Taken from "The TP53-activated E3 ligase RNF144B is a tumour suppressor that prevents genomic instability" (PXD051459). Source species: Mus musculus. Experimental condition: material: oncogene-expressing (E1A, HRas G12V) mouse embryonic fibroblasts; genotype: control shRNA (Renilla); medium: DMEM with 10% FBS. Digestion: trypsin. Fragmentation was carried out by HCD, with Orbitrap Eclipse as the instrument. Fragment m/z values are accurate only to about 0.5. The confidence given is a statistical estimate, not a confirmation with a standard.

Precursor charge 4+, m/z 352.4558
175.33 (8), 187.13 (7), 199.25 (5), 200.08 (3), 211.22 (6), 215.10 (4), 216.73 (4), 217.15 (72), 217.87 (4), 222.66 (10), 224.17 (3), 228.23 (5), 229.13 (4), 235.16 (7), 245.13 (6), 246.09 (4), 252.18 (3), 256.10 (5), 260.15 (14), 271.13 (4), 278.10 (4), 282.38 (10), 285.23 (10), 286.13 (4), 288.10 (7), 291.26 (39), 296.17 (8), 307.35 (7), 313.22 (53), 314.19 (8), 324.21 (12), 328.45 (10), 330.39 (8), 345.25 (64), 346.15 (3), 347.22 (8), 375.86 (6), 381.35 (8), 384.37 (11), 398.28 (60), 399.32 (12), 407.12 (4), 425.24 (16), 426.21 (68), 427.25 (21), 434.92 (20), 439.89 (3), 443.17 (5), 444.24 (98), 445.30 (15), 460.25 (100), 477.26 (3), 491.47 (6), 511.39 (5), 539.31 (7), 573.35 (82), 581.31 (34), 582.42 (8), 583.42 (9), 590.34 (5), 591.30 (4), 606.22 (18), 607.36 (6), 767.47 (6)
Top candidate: RVGIITWHPTAR (0.99)
Molecular formula: C64H103N21O15 | Monoisotopic mass: 1405.7943 Da | Error: -0.1 ppm | Intensity explained: 42% | Cleavages seen: 8 of 11 | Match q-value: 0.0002 | Source protein: Coronin-1B (Coro1b, Q9WUM3) | Species: Mus musculus | Residues the ladder does not order: R1-V2, T10-R12
Assignments:
175.33 8 ?
187.13 7 ?
199.25 5 ?
200.08 3 ?
211.22 6 ?
215.10 4 ?
216.73 4 ?
217.15 72 ?
217.87 4 ?
222.66 10 y4^2
224.17 3 ?
228.23 5 ?
229.13 4 ?
235.16 7 ?
245.13 6 ?
246.09 4 ?
252.18 3 ?
256.10 5 b2
260.15 14 ?
271.13 4 ?
278.10 4 ?
282.38 10 ?
285.23 10 a3
286.13 4 ?
288.10 7 ?
291.26 39 y5^2
296.17 8 b3-NH3
307.35 7 ?
313.22 53 b3
314.19 8 ?
324.21 12 ?
328.45 10 ?
330.39 8 ?
345.25 64 ?
346.15 3 ?
347.22 8 y3
375.86 6 ?
381.35 8 ?
384.37 11 y6^2
398.28 60 a4
399.32 12 ?
407.12 4 ?
425.24 16 ?
426.21 68 b4
427.25 21 ?
434.92 20 y7^2
439.89 3 ?
443.17 5 ?
444.24 98 y4
445.30 15 y4 M+1
460.25 100 ?
477.26 3 ?
491.47 6 ?
511.39 5 ?
539.31 7 ?
573.35 82 ?
581.31 34 y5
582.42 8 y5 M+1
583.42 9 ?
590.34 5 ?
591.30 4 ?
606.22 18 ?
607.36 6 ?
767.47 6 y6